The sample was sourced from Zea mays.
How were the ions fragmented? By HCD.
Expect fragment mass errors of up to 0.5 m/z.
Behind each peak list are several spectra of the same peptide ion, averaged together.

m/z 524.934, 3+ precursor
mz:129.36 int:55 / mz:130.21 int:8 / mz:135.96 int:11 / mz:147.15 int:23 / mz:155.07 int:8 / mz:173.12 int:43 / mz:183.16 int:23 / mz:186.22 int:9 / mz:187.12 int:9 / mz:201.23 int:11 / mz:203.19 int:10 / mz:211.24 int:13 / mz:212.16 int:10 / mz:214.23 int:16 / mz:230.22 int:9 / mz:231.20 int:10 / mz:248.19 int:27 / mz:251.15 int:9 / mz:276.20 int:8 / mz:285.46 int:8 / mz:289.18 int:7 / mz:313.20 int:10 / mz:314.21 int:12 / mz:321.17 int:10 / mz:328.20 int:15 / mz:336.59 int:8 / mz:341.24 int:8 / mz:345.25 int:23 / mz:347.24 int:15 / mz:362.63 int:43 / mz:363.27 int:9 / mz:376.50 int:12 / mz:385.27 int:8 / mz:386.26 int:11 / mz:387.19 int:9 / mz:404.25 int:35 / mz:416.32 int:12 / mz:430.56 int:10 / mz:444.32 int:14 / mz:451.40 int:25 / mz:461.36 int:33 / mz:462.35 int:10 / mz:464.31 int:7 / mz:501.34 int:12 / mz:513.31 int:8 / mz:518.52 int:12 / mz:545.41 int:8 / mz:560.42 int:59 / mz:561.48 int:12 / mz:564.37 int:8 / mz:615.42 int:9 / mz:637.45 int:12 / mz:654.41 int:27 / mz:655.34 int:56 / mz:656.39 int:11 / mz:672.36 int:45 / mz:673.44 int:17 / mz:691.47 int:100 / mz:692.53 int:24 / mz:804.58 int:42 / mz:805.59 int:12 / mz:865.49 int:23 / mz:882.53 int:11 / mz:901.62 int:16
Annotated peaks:
  147.15 y1
  248.19 y2
  347.24 y3
  461.36 y4
  560.42 y5
  691.47 y6
  804.58 y7
  901.62 y8
  451.40 y8++
  289.18 b2
  404.25 b3
  501.34 b4
  251.15 b4++
  615.42 b5
  672.36 b6
  336.59 b6++
  385.27 b7++
  882.53 b8
  230.22 y2-H2O
  444.32 y4-NH3
  386.26 b3-H2O
  655.34 b6-NH3
  231.20 y2-NH3 or y4++
  654.41 b12-H2O++ or b6-H2O
  462.35 y4 13C
  561.48 y5 13C
  656.39 b6-NH3 13C
  692.53 y6 13C
  805.59 y7 13C
Match: KC[Carbamidomethyl]DPNGPLMVNVTK [0.99]
Formula: C66H113N19O21S2; Theoretical neutral mass: 1571.7800 Da; Explained intensity: 57%; Cleavages seen: 12 of 13; Residues whose order the peaks leave open: K1-C2